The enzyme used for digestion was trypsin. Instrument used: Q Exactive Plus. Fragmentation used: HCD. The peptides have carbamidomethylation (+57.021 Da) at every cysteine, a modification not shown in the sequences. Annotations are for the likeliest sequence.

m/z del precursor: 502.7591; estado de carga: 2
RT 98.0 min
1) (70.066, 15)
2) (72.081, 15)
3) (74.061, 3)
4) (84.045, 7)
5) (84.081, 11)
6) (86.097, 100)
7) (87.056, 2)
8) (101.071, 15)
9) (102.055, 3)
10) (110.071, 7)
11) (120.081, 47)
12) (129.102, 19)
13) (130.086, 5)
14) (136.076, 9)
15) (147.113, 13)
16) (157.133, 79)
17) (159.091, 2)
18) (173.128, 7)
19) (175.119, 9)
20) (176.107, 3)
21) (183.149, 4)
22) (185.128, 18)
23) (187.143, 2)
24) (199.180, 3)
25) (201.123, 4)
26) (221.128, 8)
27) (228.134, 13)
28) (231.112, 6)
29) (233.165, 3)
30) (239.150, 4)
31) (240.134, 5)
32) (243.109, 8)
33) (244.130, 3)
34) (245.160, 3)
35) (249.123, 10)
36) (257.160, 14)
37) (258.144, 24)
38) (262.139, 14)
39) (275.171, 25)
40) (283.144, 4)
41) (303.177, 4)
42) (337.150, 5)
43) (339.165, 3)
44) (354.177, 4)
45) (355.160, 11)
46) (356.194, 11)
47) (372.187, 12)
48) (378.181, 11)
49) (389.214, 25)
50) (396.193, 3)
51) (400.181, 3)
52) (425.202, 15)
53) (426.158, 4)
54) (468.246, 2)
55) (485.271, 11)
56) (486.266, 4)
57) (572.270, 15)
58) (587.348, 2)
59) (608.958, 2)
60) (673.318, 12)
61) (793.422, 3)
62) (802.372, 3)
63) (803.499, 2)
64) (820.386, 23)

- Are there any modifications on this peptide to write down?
  No, there is none to report.

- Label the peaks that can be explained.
  - 74.061: imm(T)
- 84.081: imm(K-NH3)
- 86.097: imm(L/I)
- 120.081: imm(F)
- 129.102: y1-H2O
- 130.086: y1-NH3
- 136.076: imm(Y)
- 147.113: y1
- 157.133: a2
- 185.128: b2
- 221.128: int(FT-CO)
- 231.112: int(FT-H2O)
- 244.130: y2-H2O
- 249.123: int(FT)
- 262.139: y2
- 378.181: int(FTF-H2O)
- 396.193: int(FTF)
- 425.202: y3
- 572.270: y4
- 673.318: y5
- 802.372: y6-H2O
- 820.386: y6

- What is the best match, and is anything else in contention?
  AIFTFYDK
How sure: 0.99

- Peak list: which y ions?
  y1, y2, y3, y4, y5 and y6.

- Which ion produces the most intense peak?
  The ion imm(L/I) accounts for m/z 86.097: the immonium ion of leucine or isoleucine.